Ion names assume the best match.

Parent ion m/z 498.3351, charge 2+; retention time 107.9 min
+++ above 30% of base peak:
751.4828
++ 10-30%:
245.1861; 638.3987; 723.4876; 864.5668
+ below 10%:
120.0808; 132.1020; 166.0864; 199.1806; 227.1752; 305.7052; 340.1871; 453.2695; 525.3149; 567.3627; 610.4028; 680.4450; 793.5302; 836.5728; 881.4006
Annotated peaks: y1 = 132.10, y2-18 = 227.18, y2 = 245.19, b5 = 525.31, int. PRSLL = 567.36, a6 = 610.40, b6 = 638.40, int. PRSLLL = 680.45, a7 = 723.49, b7 = 751.48, a8 = 836.57, b8 = 864.57
Best match: APRSLLLLL (confidence 45%); alternatively APRTVLLLL (confidence 45%)
More than one peptide fits the precursor and some of the fragments.
Measured neutral mass: 994.656 Da

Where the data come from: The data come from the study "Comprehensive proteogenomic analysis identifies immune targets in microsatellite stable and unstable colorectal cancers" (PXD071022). The material is from Homo sapiens. Experimental condition: material: primary tumor tissue (large intestine); clinical group: colorectal adenocarcinoma; extract: HLA class I peptides (W6/32 immunoprecipitation). A protease was not used on the sample before the peptides were measured. Mass spectrometer: Orbitrap Ascend.